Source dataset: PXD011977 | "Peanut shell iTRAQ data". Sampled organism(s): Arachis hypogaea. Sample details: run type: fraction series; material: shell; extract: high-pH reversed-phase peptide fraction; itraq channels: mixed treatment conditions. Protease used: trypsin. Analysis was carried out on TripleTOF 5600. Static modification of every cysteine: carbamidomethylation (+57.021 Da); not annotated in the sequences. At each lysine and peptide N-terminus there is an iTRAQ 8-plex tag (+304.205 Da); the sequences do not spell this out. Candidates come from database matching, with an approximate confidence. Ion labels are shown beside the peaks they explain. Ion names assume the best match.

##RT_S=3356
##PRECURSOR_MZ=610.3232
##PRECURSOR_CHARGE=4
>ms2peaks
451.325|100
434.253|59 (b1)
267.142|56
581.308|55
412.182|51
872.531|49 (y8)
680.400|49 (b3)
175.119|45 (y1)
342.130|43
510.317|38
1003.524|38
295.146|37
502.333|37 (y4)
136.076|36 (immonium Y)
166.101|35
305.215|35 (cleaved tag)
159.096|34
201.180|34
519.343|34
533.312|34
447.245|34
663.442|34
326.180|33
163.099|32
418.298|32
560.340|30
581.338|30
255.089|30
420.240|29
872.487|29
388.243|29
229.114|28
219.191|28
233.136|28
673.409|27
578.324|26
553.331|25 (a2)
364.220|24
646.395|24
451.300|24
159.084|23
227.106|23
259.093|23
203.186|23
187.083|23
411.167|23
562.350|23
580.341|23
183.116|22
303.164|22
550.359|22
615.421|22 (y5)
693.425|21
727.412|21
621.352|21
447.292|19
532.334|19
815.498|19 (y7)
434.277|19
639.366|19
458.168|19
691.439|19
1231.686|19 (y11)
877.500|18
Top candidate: EFVPEDSVPYVGEALTILR (prob. 0.90)
PTMs: only the fixed ones
Chemical formula: C105[13C]7H176N25[15N]O34
Calculated mass: 2437.3047 Da
Matched intensity: 20%
Cleavages seen: 8 of 18
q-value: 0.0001
Observed mass: 2437.264 Da
Order not fixed by the main ion series: F2-V3, P4-V8, P9-V11, E13-A14, T16-L18